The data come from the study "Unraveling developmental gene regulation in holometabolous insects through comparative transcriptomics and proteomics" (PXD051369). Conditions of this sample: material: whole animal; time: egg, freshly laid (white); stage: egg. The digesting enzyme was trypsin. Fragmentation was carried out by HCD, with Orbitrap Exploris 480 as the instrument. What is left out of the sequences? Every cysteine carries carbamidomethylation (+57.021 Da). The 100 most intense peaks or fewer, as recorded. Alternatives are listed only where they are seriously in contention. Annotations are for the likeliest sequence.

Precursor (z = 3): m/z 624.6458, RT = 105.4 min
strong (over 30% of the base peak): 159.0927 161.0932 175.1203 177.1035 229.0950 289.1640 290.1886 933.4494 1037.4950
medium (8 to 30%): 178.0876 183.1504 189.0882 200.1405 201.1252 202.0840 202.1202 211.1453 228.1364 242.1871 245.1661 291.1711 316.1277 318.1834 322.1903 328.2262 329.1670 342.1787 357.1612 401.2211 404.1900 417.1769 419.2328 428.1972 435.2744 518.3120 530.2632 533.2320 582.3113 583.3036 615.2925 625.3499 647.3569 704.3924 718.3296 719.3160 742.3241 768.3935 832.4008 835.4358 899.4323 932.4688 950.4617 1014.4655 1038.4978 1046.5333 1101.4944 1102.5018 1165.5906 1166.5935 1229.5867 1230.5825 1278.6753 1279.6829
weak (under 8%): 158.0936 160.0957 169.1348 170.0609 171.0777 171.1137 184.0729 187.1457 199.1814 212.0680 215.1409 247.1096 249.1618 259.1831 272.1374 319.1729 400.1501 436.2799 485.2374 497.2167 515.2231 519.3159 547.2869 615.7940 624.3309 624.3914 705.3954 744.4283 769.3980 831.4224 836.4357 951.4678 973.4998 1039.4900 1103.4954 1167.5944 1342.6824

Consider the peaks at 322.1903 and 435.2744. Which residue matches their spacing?
Observed 113.0841, residue mass 113.0841, matched to leucine or isoleucine (L/I).

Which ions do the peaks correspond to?
| m/z | ion |
|---|---|
| 175.12 | y1 +R |
| 322.19 | y2 +F |
| 435.27 | y3 +I |
| 582.31 | y4 +M[Oxidation] |
| 768.39 | y5 +W |
| 899.43 | y6 +M |
| 1014.47 | y7 +D |
| 1101.49 | y8 +S |
| 1229.59 | y9 +K |
| 615.29 | y9^2 |
| 1342.68 | y10 +I |
| 189.09 | b2 +TS |
| 417.18 | b4 +NN |
| 530.26 | b5 +I |
| 973.50 | b9 |
| 158.09 | y1-17 |
| 518.31 | y4-64 |
| 704.39 | y5-64 |
| 835.44 | y6-64 |
| 950.46 | y7-64 |
| 1037.50 | y8-64 |
| 1165.59 | y9-64 |
| 583.30 | y9-64^2 |
| 1278.68 | y10-64 |
| 171.08 | b2-18 |
| 400.15 | b4-17 |
| 161.09 | a2 |
| 316.13 | SNN internal |
| 342.18 | NNI internal |
| 159.09 | W immonium |
| 160.10 | W immonium isotope |
| 436.28 | y3 isotope |
| 519.32 | y4-64 isotope |
| 615.79 | y9^2 isotope |
| 705.40 | y5-64 isotope |
| 769.40 | y5 isotope |
| 836.44 | y6-64 isotope |
| 951.47 | y7-64 isotope |
| 1038.50 | y8-64 isotope |
| 1102.50 | y8 isotope |
| 1103.50 | y8 2nd isotope |
| 1166.59 | y9-64 isotope |
| 1167.59 | y9-64 2nd isotope |
| 1230.58 | y9 isotope |
| 1279.68 | y10-64 isotope |

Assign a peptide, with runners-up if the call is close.
TSNNIIKSDMWM[Oxidation]IFR [99%]

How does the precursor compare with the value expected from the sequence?
The expected m/z is 624.6429, making the error +4.6 ppm.

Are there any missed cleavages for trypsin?
1 (after K7).

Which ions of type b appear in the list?
b2, b4, b5 and b9.